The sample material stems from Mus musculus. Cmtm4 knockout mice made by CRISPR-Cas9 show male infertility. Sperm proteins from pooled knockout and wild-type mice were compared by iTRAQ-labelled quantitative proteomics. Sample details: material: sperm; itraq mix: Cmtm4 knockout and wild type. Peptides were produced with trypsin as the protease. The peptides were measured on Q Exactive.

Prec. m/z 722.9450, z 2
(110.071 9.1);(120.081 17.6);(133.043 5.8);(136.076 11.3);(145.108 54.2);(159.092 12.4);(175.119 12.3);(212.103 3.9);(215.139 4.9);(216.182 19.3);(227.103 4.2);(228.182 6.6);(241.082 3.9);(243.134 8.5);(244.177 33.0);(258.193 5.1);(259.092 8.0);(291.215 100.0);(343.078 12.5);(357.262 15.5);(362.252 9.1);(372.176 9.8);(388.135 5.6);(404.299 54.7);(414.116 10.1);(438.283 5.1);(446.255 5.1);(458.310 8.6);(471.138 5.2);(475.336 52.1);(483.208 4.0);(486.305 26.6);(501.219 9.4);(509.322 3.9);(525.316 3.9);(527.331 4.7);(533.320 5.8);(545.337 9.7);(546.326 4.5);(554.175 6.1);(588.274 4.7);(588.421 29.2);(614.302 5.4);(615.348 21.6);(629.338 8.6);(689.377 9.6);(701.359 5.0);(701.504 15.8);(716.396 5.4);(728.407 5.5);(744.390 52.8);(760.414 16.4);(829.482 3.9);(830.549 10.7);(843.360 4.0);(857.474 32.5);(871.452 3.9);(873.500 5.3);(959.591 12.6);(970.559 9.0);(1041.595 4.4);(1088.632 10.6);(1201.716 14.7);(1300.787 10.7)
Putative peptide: [+144.1021]-VLEEELLALK[+144.1021] [confident]
PTMs: an iTRAQ 4-plex tag on the N-terminus and an iTRAQ 4-plex tag on K10
Chemical formula: C61[13C]6H117N13[15N]2O19
Calculated mass: 1443.8792 Da
Error: -2.6 ppm
Matched intensity: 71%
Cleavages seen: 9 of 9
Organism: Mus musculus
Peak labels: y1 = 291.215 | y2 = 404.299 | tag ion = 145.108 | b5 = 744.390 | y3 = 475.336 | b1 = 244.177 | b6 = 857.474 | y4 = 588.421 | b3 = 486.305 | b4 = 615.348 | a1 = 216.182 | y5 = 701.504 | b2 = 357.262 | y9 = 1201.716 | y7 = 959.591 | y6 = 830.549 | y8 = 1088.632 | internal LEE = 372.176 | internal LEEE = 501.219 | b7 = 970.559 | a3 = 458.310 | internal LE = 243.134 | internal EE = 259.092 | internal EEE = 388.135 | a5 = 716.396 | internal LE-CO = 215.139 | b8 = 1041.595 | internal EE-H2O = 241.082 | a6 = 829.482